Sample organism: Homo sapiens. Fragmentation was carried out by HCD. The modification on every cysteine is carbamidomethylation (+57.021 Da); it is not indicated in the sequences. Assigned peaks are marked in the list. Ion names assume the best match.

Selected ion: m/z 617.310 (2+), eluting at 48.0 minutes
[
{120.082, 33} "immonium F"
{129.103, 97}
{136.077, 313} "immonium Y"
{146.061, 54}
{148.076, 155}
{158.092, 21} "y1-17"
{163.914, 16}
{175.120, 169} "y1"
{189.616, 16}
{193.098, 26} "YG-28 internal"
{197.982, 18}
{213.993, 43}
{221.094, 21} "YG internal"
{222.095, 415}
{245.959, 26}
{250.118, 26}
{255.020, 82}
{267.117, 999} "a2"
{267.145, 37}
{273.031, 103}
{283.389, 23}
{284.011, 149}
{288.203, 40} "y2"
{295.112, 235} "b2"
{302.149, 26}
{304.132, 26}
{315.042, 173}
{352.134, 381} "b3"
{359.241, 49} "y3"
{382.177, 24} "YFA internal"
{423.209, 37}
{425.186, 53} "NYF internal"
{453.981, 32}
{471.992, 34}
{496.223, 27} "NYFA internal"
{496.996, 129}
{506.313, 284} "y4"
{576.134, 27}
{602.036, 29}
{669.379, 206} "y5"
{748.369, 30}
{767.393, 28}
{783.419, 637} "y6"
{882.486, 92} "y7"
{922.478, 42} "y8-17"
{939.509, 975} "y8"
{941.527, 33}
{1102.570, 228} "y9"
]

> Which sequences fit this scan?
MYGVNYFAIR
Estimated probability: 99%

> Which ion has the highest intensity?
Ion a2 is the peak at m/z 267.117: the first 2 residues (MY), charge 1+, minus CO.